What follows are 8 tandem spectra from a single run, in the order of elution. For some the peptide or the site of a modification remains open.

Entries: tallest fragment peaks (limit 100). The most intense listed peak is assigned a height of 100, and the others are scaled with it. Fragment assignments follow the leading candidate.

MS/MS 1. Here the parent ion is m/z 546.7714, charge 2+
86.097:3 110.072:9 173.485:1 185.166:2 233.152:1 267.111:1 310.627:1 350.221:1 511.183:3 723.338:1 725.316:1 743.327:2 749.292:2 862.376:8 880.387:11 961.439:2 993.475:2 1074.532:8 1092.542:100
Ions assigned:
m/z 233.152: y2 +TL
m/z 743.327: y6
m/z 880.387: y7 +H
m/z 993.475: y8 +L
m/z 350.221: b3 +VLH
m/z 723.338: b6 +EED
m/z 961.439: b8 +HT
m/z 725.316: y6-H2O
m/z 862.376: y7-H2O
m/z 185.166: a2
m/z 1092.542: precursor
m/z 511.183: HEED internal
m/z 86.097: immonium L/I
m/z 110.072: immonium H
First choice: VLHEEDHTL, 99%

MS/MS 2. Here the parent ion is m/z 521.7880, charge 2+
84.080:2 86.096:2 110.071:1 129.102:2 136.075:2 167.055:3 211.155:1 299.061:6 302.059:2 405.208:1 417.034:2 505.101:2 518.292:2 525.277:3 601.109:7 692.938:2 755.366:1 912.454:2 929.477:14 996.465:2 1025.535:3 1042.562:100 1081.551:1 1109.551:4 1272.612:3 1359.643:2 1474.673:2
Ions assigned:
m/z 518.292: y4
m/z 525.277: b5
m/z 755.366: b7 +TE
m/z 1042.562: precursor
m/z 86.096: immonium L/I
First choice: RVGPDTERI, 90%

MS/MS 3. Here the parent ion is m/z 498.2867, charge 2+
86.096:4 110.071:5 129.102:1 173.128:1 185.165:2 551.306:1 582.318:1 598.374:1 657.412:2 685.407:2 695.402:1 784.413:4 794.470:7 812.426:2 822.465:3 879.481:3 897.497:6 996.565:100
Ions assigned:
m/z 879.481: y8-NH3
m/z 185.165: a2
m/z 86.096: immonium L/I
m/z 110.071: immonium H
First choice: VILRDSHGV, 60%

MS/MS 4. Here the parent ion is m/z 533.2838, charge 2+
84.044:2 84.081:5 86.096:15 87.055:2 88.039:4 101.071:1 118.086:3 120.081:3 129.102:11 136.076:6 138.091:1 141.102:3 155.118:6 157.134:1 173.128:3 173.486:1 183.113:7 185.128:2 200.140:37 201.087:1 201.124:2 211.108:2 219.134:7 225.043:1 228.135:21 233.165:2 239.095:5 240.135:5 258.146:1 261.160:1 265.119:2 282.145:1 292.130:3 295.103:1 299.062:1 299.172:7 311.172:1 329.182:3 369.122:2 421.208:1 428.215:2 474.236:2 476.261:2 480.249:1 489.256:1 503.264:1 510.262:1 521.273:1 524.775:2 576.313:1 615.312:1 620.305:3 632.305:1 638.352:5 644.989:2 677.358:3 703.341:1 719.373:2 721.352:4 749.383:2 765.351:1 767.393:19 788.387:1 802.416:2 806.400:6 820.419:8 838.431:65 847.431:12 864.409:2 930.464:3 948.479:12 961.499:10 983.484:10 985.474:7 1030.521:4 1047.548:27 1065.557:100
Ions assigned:
m/z 118.086: y1 +V
m/z 219.134: y2 +T
m/z 638.352: y5 +KYQ
m/z 767.393: y6 +E
m/z 838.431: y7 +A
m/z 476.261: y8++ +L
m/z 228.135: b2 +NL
m/z 299.172: b3 +A
m/z 428.215: b4 +E
m/z 719.373: b6 +KY
m/z 847.431: b7 +Q
m/z 948.479: b8 +T
m/z 201.124: y2-H2O
m/z 329.182: y3-H2O
m/z 749.383: y6-H2O
m/z 820.419: y7-H2O
m/z 211.108: b2-NH3
m/z 282.145: b3-NH3
m/z 930.464: b8-H2O
m/z 87.055: a1
m/z 200.140: a2
m/z 524.775: precursor-NH3++
m/z 1065.557: precursor
m/z 157.134: LA-CO internal
m/z 185.128: LA internal
m/z 201.087: AE internal
m/z 240.135: EK-H2O internal
m/z 258.146: EK internal
m/z 292.130: YQ internal
m/z 421.208: EKY internal
m/z 521.273: KYQT internal
m/z 84.044: immonium E-H2O
m/z 84.081: immonium K-NH3
m/z 86.096: immonium L/I
m/z 101.071: immonium Q
m/z 136.076: immonium Y
First choice: NLAEKYQTV, 99%

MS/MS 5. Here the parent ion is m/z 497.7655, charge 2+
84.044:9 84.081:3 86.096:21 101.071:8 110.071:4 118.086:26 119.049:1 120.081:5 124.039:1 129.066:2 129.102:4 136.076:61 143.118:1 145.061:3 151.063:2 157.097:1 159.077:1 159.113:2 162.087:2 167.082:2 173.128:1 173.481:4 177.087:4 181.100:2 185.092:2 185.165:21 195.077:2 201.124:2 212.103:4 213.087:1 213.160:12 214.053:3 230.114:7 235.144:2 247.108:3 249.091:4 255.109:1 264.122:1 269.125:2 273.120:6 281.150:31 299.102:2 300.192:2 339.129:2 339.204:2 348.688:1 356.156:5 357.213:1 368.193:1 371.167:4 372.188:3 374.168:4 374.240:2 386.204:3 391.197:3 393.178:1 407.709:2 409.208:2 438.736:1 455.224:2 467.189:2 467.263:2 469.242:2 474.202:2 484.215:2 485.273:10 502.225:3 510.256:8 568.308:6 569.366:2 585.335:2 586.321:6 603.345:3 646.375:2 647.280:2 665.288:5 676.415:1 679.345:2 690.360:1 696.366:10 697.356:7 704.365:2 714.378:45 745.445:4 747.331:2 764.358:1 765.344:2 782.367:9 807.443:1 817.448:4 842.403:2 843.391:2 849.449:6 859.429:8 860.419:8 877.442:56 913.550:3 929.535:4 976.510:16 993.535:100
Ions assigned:
m/z 118.086: y1 +V
m/z 281.150: y2 +Y
m/z 409.208: y3 +Q
m/z 510.256: y4 +T
m/z 782.367: y7 +SGQ
m/z 213.160: b2 +VL
m/z 300.192: b3 +S
m/z 357.213: b4 +G
m/z 485.273: b5 +Q
m/z 586.321: b6 +T
m/z 714.378: b7 +Q
m/z 877.442: b8 +Y
m/z 391.197: y3-H2O
m/z 764.358: y7-H2O
m/z 765.344: y7-NH3
m/z 339.204: b4-H2O
m/z 467.263: b5-H2O
m/z 568.308: b6-H2O
m/z 696.366: b7-H2O
m/z 697.356: b7-NH3
m/z 859.429: b8-H2O
m/z 860.419: b8-NH3
m/z 185.165: a2
m/z 849.449: a8
m/z 145.061: SG internal
m/z 173.128: LS-CO internal
m/z 201.124: LS internal
m/z 212.103: QT-H2O internal
m/z 230.114: QT internal
m/z 255.109: SGQ-H2O internal
m/z 273.120: SGQ internal
m/z 374.168: SGQT internal
m/z 386.204: LSGQ internal
m/z 393.178: TQY internal
m/z 84.044: immonium Q-NH3
m/z 86.096: immonium L/I
m/z 101.071: immonium Q
m/z 136.076: immonium Y
First choice: VLSGQTQYV, 99%

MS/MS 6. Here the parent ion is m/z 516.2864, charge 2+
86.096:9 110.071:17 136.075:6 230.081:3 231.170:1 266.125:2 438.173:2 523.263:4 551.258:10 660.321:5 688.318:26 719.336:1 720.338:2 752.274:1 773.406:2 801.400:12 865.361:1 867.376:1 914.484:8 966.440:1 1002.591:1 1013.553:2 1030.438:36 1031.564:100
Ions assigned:
m/z 231.170: y2 +LV
m/z 266.125: b2 +HQ
m/z 438.173: b4 +DG
m/z 551.258: b5 +I
m/z 688.318: b6 +H
m/z 801.400: b7 +I
m/z 914.484: b8 +L
m/z 523.263: a5
m/z 660.321: a6
m/z 773.406: a7
m/z 1031.564: precursor
m/z 86.096: immonium L/I
m/z 110.071: immonium H
First choice: HQDGIHILV, 99%

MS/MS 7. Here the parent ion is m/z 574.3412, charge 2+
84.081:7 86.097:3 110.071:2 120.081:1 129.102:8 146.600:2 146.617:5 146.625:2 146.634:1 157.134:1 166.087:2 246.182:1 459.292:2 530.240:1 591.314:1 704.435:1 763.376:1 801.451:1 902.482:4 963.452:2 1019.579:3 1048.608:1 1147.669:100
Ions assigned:
m/z 246.182: y2 +KV
m/z 704.435: y6
m/z 1019.579: y9 +SID
m/z 591.314: b5
m/z 801.451: b7 +PL
m/z 1147.669: precursor
m/z 84.081: immonium K-NH3
m/z 86.097: immonium L/I
m/z 120.081: immonium F
First choice: KSIDFPLTKV, 90%

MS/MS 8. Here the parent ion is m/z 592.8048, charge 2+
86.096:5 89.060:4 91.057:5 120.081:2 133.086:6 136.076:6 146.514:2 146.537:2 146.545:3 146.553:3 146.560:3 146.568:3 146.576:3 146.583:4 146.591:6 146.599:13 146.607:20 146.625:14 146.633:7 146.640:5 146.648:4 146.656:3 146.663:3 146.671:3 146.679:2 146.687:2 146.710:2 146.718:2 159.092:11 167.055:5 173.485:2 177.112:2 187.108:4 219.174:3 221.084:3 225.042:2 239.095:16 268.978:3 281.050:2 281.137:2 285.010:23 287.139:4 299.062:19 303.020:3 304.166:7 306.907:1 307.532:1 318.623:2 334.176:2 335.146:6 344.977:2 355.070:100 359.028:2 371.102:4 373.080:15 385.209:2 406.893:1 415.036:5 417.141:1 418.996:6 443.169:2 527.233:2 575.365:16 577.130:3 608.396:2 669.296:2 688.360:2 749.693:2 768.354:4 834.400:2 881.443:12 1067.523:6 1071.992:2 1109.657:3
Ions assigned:
m/z 304.166: y2 +WV
m/z 688.360: y6
m/z 334.176: b3 +GLY
m/z 669.296: b6 +YGD
m/z 768.354: b7 +V
m/z 881.443: b8 +I
m/z 1067.523: b9 +W
m/z 86.096: immonium L/I
m/z 136.076: immonium Y
m/z 159.092: immonium W
First choice: GLYYGDVIWV, 90%

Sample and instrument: organism=Homo sapiens. Recorded for this sample: run type: fraction series; strain: SK-N-MC expressing HLA-A*02:01; material: cells; health: Ewing sarcoma; treatment: untreated; extract: HLA class I peptides (bb7.2 immunoprecipitation); fraction: 3. Digestion: none; peptides measured without protease treatment. Data acquired on Orbitrap Fusion.